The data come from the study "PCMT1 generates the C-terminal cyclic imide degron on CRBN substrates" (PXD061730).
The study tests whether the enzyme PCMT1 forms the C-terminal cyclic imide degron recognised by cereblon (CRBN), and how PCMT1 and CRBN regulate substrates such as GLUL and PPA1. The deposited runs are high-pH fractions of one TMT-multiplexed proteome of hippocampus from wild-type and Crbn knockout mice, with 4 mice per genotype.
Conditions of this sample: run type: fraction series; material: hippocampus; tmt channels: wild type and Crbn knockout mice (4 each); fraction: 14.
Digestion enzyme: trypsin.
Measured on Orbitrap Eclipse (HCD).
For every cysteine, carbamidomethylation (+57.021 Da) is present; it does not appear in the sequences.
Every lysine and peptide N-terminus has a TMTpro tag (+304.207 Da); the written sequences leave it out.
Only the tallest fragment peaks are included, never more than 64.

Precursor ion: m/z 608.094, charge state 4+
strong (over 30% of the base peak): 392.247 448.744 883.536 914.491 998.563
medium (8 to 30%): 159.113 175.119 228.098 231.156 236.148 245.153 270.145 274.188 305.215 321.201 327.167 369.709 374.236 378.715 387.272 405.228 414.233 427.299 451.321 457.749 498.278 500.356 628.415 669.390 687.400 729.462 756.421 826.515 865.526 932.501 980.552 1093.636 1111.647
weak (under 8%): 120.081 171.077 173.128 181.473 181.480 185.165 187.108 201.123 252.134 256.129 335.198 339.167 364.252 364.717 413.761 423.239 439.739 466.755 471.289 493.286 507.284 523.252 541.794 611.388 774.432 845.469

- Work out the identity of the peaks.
  175.119 → y1 +R
274.188 → y2 +V
387.272 → y3 +L
500.356 → y4 +I
628.415 → y5 +Q
729.462 → y6 +T
826.515 → y7 +P
413.761 → y7^2
883.536 → y8 +G
998.563 → y9 +D
1111.647 → y10 +I
392.247 → b1 +S
687.400 → b4 +PPT
774.432 → b5 +S
845.469 → b6 +A
932.501 → b7 +S
611.388 → y5-NH3
865.526 → y8-H2O
980.552 → y9-H2O
1093.636 → y10-H2O
471.289 → b2-H2O
669.390 → b4-H2O
756.421 → b5-H2O
914.491 → b7-H2O
364.252 → a1
159.113 → int(SV-CO)
173.128 → int(TV-CO)
187.108 → int(SV)
201.123 → int(TV)
256.129 → int(GPT)
327.167 → int(PTQ)
305.215 → tag ion

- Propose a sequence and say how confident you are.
  SPPTSASVSTVIDGPTQILVR, 99%

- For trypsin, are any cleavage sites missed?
  Missed cleavages: none.

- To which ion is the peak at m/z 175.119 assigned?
  It is y1 at m/z 175.119: the last residue (R), charge 1+.

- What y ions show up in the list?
  y1, y2, y3, y4, y5, y6, y7, y8, y9 and y10.

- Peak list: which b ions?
  b1, b4, b5, b6 and b7.